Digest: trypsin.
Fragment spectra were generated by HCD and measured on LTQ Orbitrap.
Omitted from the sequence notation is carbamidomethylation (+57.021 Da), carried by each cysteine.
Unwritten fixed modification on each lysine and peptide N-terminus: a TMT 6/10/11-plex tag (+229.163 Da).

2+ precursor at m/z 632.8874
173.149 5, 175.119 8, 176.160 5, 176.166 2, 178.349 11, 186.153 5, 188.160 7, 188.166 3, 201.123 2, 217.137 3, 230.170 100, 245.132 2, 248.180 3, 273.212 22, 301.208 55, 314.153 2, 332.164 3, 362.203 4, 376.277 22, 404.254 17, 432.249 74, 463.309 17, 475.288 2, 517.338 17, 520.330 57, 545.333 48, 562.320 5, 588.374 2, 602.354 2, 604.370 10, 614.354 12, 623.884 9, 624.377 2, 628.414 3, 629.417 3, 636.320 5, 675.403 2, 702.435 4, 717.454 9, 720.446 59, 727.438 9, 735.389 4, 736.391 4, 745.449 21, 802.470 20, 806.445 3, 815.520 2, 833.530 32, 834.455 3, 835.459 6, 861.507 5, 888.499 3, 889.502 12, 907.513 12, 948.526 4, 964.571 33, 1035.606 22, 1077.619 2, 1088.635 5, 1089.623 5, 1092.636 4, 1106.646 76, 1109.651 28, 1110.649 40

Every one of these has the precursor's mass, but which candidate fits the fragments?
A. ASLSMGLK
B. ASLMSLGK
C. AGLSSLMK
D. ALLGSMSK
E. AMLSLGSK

Option E. Totals of matched b and y ions: 4 for A, 4 for B, 4 for C, 6 for D and 12 for E.

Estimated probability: 99%
Interpreted peaks: y1 at 376.277, y2 at 463.309, y3 at 520.330, y5 at 720.446, y6 at 833.530, y7 at 964.571, b1 at 301.208, b2 at 432.249, b3 at 545.333, b5 at 745.449, b6 at 802.470, b7 at 889.502, y5-H2O at 702.435, y6-H2O at 815.520, b4-H2O at 614.354, b5-H2O at 727.438, a1 at 273.212, a2 at 404.254, a3 at 517.338, a5 at 717.454, a7 at 861.507, p-H2O²⁺ at 623.884, p-NH3²⁺ at 624.377, int(LS) at 201.123, int(ML-CO) at 217.137, int(ML) at 245.132, int(MLS-H2O) at 314.153, int(MLS) at 332.164, tag ion at 230.170